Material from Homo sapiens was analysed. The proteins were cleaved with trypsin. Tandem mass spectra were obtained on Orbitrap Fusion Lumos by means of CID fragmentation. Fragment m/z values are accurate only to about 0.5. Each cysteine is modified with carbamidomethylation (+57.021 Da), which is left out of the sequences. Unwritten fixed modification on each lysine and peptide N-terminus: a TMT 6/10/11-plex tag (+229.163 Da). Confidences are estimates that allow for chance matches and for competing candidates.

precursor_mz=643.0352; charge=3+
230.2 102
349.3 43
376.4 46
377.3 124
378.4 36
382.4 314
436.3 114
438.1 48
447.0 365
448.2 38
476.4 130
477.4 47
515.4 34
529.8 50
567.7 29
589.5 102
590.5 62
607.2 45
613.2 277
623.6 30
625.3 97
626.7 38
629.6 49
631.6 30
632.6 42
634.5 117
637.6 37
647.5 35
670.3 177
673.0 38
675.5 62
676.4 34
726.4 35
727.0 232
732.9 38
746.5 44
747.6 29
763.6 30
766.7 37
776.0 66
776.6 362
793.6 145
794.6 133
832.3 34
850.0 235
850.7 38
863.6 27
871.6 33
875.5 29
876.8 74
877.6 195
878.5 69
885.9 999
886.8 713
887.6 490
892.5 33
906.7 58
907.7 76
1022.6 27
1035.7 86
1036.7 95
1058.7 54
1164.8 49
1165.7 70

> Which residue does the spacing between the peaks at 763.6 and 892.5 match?
The difference is 128.9, which corresponds to glutamate (E), residue mass 129.0.

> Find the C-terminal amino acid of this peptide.
Arginine, i.e. R.

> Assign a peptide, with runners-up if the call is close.
* FVIGFIEEACKR, confident

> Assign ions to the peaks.
mz,ion
763.6,y_4
382.4,y_4++
892.5,y_5
670.3,y_9++
726.4,y_10++
776.0,y_11++
377.3,b_1
476.4,b_2
589.5,b_3
793.6,b_5
906.7,b_6
1035.7,b_7
1164.8,b_8
515.4,y_2-NH3
746.5,y_4-NH3
875.5,y_5-NH3
349.3,a_1
447.0,y_5++ or y_9+++
378.4,b_1 13C
477.4,b_2 13C

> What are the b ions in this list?
b1, b2, b3, b5, b6, b7 and b8.

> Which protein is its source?
Symplekin (SYMPK, Q92797), residues 91 to 102.